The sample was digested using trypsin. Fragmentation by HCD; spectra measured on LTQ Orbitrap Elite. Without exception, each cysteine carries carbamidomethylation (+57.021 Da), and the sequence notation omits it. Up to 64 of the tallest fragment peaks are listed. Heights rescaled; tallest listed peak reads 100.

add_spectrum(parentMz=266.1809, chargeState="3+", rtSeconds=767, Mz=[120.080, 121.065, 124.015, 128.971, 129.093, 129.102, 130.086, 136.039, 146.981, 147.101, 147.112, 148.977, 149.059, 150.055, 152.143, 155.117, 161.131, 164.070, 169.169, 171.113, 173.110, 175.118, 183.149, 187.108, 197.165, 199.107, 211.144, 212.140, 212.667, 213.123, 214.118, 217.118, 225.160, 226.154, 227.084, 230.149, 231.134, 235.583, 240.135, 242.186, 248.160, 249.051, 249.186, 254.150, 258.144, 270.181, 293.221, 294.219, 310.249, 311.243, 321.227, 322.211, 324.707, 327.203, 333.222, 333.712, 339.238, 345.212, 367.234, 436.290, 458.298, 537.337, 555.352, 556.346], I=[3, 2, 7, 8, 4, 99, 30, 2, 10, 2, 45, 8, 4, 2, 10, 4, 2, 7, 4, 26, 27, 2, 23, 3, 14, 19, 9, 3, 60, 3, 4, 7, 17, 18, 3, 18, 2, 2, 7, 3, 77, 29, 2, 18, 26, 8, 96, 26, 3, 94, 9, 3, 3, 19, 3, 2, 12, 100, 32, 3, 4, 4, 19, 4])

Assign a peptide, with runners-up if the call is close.
IKPLPTK
Reliability: 98%

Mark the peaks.
129.10 y1-H2O | 130.09 y1-NH3 | 147.11 y1 | 171.11 int(PT-CO) | 173.11 y3^2 | 183.15 int(PL-CO) | 199.11 int(PT) | 211.14 int(PL) | 225.16 b2-NH3 | 226.15 int(KP) | 230.15 y2-H2O | 231.13 y2-NH3 | 242.19 b2 | 248.16 y2 | 311.24 a3 | 321.23 b3-H2O | 322.21 b3-NH3 | 327.20 y3-H2O | 333.22 y6-H2O^2 | 333.71 y6-NH3^2 | 339.24 b3 | 345.21 y3 | 436.29 int(KPLP) | 458.30 y4 | 537.34 y5-H2O | 555.35 y5

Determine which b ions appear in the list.
b2 and b3.

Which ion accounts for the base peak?
mz=345.212; ion=y3; description=the last 3 residues (PTK), charge 1+

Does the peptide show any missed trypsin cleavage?
Zero.